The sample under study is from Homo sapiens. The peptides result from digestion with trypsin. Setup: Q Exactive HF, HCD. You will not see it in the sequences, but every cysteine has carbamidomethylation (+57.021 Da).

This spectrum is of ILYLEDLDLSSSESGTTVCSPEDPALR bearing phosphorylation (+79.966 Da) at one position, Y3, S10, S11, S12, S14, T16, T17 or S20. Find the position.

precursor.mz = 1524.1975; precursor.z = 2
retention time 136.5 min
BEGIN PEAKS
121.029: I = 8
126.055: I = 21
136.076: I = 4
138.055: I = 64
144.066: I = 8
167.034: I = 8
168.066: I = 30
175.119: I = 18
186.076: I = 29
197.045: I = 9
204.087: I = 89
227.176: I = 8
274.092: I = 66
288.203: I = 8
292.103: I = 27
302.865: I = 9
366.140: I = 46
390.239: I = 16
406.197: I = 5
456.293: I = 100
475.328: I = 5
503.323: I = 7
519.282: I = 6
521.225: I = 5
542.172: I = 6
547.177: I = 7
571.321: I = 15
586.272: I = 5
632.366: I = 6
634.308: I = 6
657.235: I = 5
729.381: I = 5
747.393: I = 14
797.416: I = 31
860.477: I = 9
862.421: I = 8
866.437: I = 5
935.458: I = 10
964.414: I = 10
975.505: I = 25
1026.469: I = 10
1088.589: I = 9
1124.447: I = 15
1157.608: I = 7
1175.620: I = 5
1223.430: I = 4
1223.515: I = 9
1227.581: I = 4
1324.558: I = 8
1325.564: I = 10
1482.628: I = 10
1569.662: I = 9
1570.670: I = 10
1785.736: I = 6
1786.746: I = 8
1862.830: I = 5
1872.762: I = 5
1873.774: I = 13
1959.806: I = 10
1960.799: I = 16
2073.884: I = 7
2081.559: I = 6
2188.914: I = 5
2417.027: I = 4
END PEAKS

The modification must be on S20, not on T17, to fit y8 at 964.414, y9 at 1124.447 and y10 at 1223.515. The fragment evidence, y8 at 964.414, y9 at 1124.447 and y10 at 1223.515, agrees with S20 but not with T16. The observation of y8 at 964.414, y9 at 1124.447 and y13 at 1482.628 is consistent with S20 and inconsistent with S14. Result: site S20, ILYLEDLDLSSSESGTTVCS[+79.9663]PEDPALR.

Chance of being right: 99%
Matched peaks: immonium Y (136.076) | y1 (175.119) | b2 (227.176) | y2 (288.203) | b3 (390.239) | internal YLE (406.197) | y4 (456.293) | a4 (475.328) | b4 (503.323) | internal LYLE (519.282) | internal YLED (521.225) | y5 (571.321) | b5 (632.366) | b6-H2O (729.381) | b6 (747.393) | y7 (797.416) | b7 (860.477) | y8-H3PO4 (866.437) | y8 (964.414) | b8 (975.505) | y9-H3PO4 (1026.469) | b9 (1088.589) | y9 (1124.447) | b10-H2O (1157.608) | b10 (1175.620) | y10 (1223.515) | y11 (1324.558) | y11+i (1325.564) | y13 (1482.628) | y14 (1569.662) | y14+i (1570.670) | y16 (1785.736) | y16+i (1786.746) | y17 (1872.762) | y18 (1959.806) | y18+i (1960.799)